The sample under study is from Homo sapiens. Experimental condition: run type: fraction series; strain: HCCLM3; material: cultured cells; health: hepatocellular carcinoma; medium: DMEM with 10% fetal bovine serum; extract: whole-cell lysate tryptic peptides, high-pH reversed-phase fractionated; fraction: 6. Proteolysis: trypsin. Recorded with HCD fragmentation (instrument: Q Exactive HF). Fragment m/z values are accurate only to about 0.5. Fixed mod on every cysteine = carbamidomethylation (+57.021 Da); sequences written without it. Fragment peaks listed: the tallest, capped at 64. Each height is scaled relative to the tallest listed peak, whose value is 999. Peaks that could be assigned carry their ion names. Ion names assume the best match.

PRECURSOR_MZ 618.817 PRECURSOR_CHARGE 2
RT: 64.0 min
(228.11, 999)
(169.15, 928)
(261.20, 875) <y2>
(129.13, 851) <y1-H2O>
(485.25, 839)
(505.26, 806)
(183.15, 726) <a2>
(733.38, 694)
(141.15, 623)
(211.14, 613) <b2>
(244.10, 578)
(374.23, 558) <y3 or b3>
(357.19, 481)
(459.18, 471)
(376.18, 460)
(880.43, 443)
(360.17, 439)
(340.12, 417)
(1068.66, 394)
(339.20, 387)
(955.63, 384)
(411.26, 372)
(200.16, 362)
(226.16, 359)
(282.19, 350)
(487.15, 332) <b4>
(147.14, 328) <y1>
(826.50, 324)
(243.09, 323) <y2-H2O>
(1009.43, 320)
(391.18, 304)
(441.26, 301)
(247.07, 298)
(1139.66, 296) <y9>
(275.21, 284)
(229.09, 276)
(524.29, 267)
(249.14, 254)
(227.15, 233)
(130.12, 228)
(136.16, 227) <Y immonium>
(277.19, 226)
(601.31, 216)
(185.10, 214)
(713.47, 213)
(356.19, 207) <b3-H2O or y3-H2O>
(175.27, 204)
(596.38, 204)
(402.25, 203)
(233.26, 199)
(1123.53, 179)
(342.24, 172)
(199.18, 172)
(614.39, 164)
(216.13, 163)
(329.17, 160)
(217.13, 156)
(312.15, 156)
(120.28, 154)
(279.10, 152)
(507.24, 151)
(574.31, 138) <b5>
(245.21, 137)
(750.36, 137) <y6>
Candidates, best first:
1) PLYLSCELNK (99%)
Modifications: only the fixed ones
Calculated mass: 1235.6220 Da
Bond coverage: 6 of 9
Taxon: Homo sapiens
Neutral mass: 1235.619 Da